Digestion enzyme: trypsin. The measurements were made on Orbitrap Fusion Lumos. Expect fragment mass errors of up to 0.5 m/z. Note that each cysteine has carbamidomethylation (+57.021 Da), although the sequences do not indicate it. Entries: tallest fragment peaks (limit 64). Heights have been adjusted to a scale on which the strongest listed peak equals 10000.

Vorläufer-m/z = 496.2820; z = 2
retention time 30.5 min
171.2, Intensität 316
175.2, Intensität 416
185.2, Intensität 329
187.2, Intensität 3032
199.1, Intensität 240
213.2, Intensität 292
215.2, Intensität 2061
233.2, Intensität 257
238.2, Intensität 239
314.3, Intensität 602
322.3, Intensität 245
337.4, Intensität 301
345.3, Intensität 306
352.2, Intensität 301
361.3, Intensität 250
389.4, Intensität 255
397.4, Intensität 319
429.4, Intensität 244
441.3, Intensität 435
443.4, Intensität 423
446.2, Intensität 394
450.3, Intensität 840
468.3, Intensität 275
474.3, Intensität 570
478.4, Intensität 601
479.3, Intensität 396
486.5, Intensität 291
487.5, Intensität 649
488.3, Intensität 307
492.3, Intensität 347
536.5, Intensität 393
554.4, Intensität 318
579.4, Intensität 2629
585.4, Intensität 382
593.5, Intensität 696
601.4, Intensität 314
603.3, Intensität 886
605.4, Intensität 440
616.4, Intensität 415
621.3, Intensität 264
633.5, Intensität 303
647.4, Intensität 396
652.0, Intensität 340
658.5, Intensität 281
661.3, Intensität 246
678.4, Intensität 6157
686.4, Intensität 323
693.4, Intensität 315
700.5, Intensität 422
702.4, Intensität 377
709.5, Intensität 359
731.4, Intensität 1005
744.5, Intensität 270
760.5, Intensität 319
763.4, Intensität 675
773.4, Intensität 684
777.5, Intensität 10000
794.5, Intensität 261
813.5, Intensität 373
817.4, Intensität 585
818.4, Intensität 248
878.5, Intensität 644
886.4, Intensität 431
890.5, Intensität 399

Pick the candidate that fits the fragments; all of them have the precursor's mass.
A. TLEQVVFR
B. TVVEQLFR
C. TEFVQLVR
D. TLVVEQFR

TLVVEQFR, option D. Matched b and y ion counts: 8 for A, 6 for B, 5 for C and 12 for D.

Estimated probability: 99%
Peak identities: y1 = 175.2, y2 = 322.3, y3 = 450.3, y4 = 579.4, y5 = 678.4, y6 = 777.5, y7 = 890.5, b2 = 215.2, b3 = 314.3, b7 = 817.4, y5-NH3 = 661.3, y6-NH3 = 760.5, a2 = 187.2, b7 iso1 = 818.4